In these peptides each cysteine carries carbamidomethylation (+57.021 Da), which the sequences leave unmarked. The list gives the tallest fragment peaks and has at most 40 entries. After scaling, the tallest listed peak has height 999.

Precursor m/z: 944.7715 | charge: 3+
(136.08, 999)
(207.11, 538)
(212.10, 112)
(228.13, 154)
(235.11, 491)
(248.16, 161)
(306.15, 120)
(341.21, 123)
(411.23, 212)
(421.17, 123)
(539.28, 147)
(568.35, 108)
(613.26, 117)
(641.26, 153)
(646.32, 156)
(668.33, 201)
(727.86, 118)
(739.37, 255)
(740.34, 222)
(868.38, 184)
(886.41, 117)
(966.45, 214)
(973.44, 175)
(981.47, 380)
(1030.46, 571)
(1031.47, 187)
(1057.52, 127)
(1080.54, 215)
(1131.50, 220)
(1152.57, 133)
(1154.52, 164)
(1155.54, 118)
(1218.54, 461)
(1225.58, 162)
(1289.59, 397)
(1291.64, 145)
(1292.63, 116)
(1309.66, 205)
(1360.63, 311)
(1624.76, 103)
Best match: AYADGYVQIVQTYAASTGSM[Oxidation]AEQYTK
Chance of being right: 99%
Elemental formula: C124H186N30O44S; Monoisotopic mass: 2831.2960 Da; Bonds covered: 20 of 25; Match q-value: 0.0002; Protein match: Glucoamylase (glaA, P36914); Residues: 405-430; Organism: Aspergillus oryzae; Precursor neutral mass: 2831.293 Da; Order not shown by the fragments: A1-Y2, G5-Y6, Q11-T12, Y13-A14, T25-K26
Peaks accounted for: y2 248.16, y3 411.23, y4 539.28, y5 668.33, y6 739.37, y7 886.41, y8 973.44, y9 1030.46, y10 1131.50, y11 1218.54, y12 1289.59, b2 235.11, b3 306.15, b4 421.17, b6 641.26, b7 740.34, b8 868.38, b9 981.47, b10 1080.54, b12 1309.66, y9-CH4SO 966.45, y12-CH4SO 1225.58, b12-H2O 1291.64, b12-NH3 1292.63, a2 207.11, a6 613.26, int VQ 228.13, Y immonium 136.08

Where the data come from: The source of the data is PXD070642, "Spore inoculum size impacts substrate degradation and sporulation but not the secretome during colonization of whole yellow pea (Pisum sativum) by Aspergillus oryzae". The study's record names Lathyrus oleraceus and Aspergillus oryzae RIB40. The sample: material: aqueous extract of colonized pea; time: 7 days; medium: whole yellow pea (solid-state fermentation). Digestion protease: trypsin. Instrument for these spectra: Orbitrap Exploris 480.